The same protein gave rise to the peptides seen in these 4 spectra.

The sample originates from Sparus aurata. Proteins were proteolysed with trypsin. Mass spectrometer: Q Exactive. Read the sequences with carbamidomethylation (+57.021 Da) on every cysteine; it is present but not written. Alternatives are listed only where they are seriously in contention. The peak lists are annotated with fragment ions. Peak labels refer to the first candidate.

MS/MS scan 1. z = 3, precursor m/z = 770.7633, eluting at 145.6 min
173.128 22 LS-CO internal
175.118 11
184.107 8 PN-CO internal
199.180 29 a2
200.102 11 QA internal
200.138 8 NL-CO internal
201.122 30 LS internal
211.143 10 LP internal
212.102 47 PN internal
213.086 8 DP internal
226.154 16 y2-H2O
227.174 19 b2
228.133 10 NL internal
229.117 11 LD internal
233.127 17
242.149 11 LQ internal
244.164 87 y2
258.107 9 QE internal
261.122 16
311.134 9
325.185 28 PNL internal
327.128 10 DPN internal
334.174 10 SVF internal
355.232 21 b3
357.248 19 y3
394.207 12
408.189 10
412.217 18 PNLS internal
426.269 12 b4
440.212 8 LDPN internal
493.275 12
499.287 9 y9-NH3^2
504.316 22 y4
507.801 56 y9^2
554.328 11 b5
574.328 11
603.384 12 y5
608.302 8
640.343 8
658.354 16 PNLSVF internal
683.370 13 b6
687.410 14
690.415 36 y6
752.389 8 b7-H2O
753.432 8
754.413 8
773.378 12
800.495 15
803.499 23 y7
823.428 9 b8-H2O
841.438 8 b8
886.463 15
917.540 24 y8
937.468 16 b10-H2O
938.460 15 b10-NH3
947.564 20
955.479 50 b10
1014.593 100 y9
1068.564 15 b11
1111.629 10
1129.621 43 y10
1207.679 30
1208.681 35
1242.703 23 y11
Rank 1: LLQAQESAGGILDPNLSVFLPK, confident, 99%

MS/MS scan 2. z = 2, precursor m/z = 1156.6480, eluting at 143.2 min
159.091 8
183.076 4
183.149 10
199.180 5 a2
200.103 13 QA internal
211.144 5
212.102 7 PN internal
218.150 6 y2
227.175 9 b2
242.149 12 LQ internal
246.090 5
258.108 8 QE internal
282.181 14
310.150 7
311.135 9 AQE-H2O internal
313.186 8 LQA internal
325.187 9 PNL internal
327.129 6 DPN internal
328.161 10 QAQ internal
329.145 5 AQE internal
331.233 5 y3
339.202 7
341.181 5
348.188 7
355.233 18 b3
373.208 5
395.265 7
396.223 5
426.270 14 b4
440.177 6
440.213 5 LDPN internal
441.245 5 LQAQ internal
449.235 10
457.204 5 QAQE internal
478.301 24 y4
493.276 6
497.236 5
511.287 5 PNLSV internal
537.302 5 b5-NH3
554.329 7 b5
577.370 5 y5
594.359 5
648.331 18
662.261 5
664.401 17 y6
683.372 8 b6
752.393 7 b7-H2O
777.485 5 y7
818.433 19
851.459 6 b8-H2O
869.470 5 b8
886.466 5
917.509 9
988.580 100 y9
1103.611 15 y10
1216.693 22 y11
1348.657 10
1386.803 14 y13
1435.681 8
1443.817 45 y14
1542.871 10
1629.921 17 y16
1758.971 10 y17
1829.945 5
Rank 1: LLQAQESVGGILDPNLSVFLAK, confident, 99%

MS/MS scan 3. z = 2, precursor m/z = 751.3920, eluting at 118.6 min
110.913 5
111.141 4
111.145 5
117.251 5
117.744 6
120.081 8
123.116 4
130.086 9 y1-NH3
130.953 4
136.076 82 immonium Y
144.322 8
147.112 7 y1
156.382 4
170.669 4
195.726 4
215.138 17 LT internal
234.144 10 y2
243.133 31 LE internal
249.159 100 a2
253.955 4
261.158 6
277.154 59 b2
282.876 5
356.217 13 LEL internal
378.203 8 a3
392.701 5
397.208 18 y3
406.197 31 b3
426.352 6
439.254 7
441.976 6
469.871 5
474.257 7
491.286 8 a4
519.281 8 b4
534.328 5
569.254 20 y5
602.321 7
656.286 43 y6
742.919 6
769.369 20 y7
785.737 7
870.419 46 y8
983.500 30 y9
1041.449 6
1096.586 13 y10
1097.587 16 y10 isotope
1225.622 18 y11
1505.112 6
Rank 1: YLELLTLSGDYSK, confident, 99%

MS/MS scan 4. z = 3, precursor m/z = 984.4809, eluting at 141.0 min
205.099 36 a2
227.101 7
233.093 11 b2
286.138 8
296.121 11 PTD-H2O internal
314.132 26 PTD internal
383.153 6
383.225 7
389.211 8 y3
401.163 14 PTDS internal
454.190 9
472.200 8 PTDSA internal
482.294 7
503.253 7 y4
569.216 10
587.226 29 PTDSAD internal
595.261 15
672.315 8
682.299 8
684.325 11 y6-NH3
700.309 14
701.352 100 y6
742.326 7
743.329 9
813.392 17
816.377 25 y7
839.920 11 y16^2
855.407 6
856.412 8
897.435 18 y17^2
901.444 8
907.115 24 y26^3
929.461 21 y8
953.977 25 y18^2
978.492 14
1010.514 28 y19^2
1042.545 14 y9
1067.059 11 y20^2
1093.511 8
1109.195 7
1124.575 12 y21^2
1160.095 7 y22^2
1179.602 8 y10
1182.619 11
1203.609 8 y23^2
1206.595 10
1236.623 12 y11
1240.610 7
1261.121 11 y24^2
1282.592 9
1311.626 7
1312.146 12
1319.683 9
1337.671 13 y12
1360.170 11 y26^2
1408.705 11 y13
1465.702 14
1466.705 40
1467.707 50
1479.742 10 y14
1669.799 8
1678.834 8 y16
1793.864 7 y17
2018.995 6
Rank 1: TMPTDSADLLLDAQAATGHIIDPTNNQK, confident, 99%
Another precursor seems to contribute: VVVTTPEGEVVLFPCYR [z=2] - y4 595.261 | y5 742.326 | y6 855.407 | y12 1465.702

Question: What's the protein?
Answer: Desmoplakin b (LOC115591463, A0A671W225).